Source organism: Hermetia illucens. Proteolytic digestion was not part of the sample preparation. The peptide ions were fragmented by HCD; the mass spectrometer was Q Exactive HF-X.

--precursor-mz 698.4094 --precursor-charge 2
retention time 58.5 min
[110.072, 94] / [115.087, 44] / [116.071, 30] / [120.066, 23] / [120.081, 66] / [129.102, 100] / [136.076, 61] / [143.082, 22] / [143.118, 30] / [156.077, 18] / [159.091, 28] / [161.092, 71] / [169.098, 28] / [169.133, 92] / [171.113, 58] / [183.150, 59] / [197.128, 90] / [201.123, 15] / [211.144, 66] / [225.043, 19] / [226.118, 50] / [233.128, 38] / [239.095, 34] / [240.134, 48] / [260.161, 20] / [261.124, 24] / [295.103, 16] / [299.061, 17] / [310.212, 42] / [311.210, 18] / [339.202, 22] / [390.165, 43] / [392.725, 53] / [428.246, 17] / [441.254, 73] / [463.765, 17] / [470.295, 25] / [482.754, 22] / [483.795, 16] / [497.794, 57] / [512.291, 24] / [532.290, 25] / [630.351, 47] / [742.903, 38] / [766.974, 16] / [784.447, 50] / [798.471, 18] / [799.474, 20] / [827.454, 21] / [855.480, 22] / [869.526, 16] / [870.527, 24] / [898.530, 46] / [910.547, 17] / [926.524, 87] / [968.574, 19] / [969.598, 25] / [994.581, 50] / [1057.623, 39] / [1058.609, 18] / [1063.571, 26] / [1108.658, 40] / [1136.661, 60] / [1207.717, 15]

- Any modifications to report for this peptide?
  Negative.

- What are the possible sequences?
  - AAPVFAARAAPIVAA: confident

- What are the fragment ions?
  {"926.524": "b10", "161.092": "y2", "120.081": "F immonium", "1136.661": "b12", "392.725": "b8²⁺", "784.447": "b8", "240.134": "b3", "898.530": "a10", "115.087": "a2", "310.212": "internal PIV", "1108.658": "a12", "1057.623": "y11", "470.295": "y5", "512.291": "b11²⁺", "143.082": "b2", "339.202": "b4", "855.480": "b9", "260.161": "y3", "311.210": "a4", "910.547": "y10", "428.246": "b9²⁺", "463.765": "b10²⁺"}

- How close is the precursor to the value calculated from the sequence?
  The deviation from the calculated m/z of 698.4090 is +0.6 ppm.